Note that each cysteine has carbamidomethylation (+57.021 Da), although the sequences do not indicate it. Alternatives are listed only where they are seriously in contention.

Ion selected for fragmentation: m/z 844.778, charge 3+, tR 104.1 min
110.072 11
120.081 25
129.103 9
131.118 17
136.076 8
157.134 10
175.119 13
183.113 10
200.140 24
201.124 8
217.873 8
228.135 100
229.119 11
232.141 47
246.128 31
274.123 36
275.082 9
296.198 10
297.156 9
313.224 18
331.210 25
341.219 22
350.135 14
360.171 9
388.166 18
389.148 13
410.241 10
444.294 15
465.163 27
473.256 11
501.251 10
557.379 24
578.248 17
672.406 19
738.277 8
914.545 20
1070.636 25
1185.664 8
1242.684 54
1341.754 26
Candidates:
  GGILCIDSFDIVGDGVK(gg)DLLVGR, 0.99
Monoisotopic mass: 2531.3054 Da | Bonds covered: 14 of 22 | Protein match: BBSome complex member BBS7 (BBS7, Q8IWZ6) | Species: Homo sapiens
Fragment ions:
110.072 11 n/a
120.081 25 immonium F
129.103 9 n/a
131.118 17 n/a
136.076 8 n/a
157.134 10 n/a
175.119 13 y1
183.113 10 n/a
200.140 24 a3
201.124 8 ID-CO internal
217.873 8 n/a
228.135 100 b3
229.119 11 ID internal
232.141 47 y2
246.128 31 LC-CO internal
274.123 36 LC internal
275.082 9 n/a
296.198 10 n/a
297.156 9 n/a
313.224 18 a4
331.210 25 y3
341.219 22 b4
350.135 14 DSF internal
360.171 9 n/a
388.166 18 n/a
389.148 13 CID internal
410.241 10 n/a
444.294 15 y4
465.163 27 DSFD internal
473.256 11 a5
501.251 10 b5
557.379 24 y5
578.248 17 n/a
672.406 19 y6
738.277 8 n/a
914.545 20 y7
1070.636 25 y9
1185.664 8 y10
1242.684 54 y11
1341.754 26 y12

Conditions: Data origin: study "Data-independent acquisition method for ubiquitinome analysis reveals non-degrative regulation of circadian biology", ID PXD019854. Organism of origin: Homo sapiens. Recorded for this sample: strain: U2OS; material: cells; treatment: MG132 (proteasome inhibitor); dose: 10 µM; time: 4 h; medium: DMEM with 10% fetal bovine serum; extract: diGly (K-ε-GG) antibody enrichment; fraction: pool P2. The protease used was trypsin. Instrument and fragmentation method: Q Exactive, HCD.